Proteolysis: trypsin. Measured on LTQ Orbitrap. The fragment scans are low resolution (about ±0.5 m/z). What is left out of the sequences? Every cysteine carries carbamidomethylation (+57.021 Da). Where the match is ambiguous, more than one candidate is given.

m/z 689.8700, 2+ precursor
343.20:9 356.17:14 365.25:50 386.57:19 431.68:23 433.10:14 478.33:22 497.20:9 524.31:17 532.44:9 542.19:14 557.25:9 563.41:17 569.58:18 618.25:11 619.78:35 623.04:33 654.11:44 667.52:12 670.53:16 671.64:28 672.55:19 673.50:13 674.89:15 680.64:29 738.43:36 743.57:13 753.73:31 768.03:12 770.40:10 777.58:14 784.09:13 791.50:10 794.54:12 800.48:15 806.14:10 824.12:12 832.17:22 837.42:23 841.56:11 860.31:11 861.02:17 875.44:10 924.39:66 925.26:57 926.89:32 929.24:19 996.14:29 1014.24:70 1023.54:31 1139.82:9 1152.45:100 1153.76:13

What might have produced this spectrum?
IIEVSVEMISMK
How sure: 0.99

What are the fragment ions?
365.25 → y3
478.33 → y4
738.43 → y6
837.42 → y7
924.39 → y8
1023.54 → y9
1152.45 → y10
356.17 → b3
542.19 → b5
770.40 → b7
524.31 → b5-H2O